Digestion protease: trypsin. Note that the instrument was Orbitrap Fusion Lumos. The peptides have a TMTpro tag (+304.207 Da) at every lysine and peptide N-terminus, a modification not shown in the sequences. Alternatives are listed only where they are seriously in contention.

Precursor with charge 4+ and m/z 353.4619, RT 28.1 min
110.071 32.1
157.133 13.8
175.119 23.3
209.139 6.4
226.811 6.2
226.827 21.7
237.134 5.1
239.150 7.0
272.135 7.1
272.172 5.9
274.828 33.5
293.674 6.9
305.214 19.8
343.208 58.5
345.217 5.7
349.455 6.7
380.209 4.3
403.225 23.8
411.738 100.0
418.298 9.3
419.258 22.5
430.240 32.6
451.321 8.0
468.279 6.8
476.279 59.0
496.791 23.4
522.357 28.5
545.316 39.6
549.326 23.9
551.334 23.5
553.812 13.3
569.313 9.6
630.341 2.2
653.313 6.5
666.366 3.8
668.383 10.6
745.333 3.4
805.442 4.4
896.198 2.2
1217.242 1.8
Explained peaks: H immonium 110.07; y1 175.12; int. HV-CO 209.14; int. HV 237.13; y7^3 274.83; y5^2 293.67; cleaved tag 305.21; y6^2 343.21; y7-NH3^2 403.23; y7^2 411.74; b1 419.26; y4 430.24; y8^2 468.28; b2 476.28; y9^2 496.79; y5-NH3 569.31; y6-NH3 668.38; y7-NH3 805.44
Peptide call: NGLHVRPASR
Probability: 99%
Modified residues: only the fixed ones | Theoretical neutral mass: 1409.8176 Da | Bond coverage: 7 of 9 | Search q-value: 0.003 | Neutral mass: 1409.818 Da | Stretches of unproven order: P7-S9